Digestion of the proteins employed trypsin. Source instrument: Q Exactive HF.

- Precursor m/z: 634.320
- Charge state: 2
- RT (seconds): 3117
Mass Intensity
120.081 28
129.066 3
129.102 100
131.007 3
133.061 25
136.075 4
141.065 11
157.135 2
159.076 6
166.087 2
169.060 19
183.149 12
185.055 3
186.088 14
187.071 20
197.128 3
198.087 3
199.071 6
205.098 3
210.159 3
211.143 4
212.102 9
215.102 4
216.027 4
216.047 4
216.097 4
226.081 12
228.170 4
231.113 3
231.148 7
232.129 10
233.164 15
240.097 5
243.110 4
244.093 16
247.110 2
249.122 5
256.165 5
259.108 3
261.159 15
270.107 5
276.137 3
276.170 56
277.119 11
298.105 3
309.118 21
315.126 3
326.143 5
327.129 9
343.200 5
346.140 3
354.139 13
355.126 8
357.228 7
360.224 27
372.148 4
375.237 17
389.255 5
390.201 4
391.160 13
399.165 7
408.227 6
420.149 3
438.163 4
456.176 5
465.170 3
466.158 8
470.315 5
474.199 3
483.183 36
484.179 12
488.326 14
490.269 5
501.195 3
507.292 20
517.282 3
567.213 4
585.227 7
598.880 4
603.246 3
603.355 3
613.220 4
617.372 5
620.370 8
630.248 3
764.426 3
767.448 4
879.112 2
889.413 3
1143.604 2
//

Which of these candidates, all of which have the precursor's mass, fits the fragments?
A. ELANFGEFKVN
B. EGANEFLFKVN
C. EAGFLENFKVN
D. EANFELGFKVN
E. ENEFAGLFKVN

Which one? B, EGANEFLFKVN. Matched b and y fragment ions: 4 for A, 9 for B, 4 for C, 5 for D and 6 for E.

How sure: 0.85
Also possible: EGANEFIFKVN (0.15)
Ions assigned for the leading candidate:
  120.081 F immonium
  133.061 y1
  159.076 a2
  169.060 b2-H2O
  187.071 b2
  215.102 y2-NH3
  232.129 y2
  240.097 b3-H2O
  243.110 GAN internal
  343.200 y3-NH3
  354.139 b4-H2O
  355.126 b4-NH3
  360.224 y3
  372.148 b4
  375.237 FKV internal
  389.255 LFK internal
  390.201 EFL internal
  391.160 NEF internal
  408.227 FLF internal
  483.183 b5-H2O
  488.326 LFKV internal
  490.269 y4-NH3
  501.195 b5
  507.292 y4
  603.355 y5-NH3
  620.370 y5
  630.248 b6-H2O
  767.448 y6